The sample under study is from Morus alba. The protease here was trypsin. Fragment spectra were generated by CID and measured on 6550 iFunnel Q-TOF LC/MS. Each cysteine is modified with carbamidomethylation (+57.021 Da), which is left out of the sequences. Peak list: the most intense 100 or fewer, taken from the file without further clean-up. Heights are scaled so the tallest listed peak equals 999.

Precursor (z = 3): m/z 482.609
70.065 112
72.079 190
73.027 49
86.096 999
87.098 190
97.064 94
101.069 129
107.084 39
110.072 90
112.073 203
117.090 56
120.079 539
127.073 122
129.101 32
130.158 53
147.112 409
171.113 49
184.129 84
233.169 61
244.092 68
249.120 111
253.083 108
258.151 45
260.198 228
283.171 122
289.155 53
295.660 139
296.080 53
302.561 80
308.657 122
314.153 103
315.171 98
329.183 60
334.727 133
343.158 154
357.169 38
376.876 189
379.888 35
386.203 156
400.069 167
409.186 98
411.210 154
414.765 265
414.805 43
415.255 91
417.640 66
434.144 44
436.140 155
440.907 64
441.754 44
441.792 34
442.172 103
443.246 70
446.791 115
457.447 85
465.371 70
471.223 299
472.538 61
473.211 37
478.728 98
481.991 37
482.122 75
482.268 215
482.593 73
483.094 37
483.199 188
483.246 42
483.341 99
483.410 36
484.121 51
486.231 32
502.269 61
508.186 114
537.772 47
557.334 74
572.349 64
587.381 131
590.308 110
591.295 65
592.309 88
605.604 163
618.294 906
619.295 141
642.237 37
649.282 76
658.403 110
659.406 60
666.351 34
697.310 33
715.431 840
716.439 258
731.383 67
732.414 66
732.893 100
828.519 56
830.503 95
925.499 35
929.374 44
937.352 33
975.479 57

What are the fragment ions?
imm. L/I (86.096), b_6 (618.294), y_7 (715.431), imm. F (120.079), y_1 (147.112), b_5 (471.223), y_8(2+) (414.765), y_7 iso1 (716.439), y_2 (260.198), imm. V (72.079), imm. L/I iso1 (87.098), b_6 iso1 (619.295), y_5 (587.381), y_6 (658.403), a_6 (590.308), b_10-H2O(2+) (478.728), int(EGG) (244.092), b_7 (731.383), y_6 iso1 (659.406), y_8 (828.519), int(LG) (171.113), y_1-H2O (129.101)

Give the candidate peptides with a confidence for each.
RAEGGFLGADVILK, 99%

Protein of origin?
Aminomethyltransferase (L484_014190, W9RJW9, Morus notabilis), residues 301 to 314.

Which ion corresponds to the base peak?
That's imm. L/I at m/z 86.096, in other words the immonium ion of leucine or isoleucine.

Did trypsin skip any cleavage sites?
1 skipped, after R1.

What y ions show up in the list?
y1, y2, y5, y6, y7 and y8.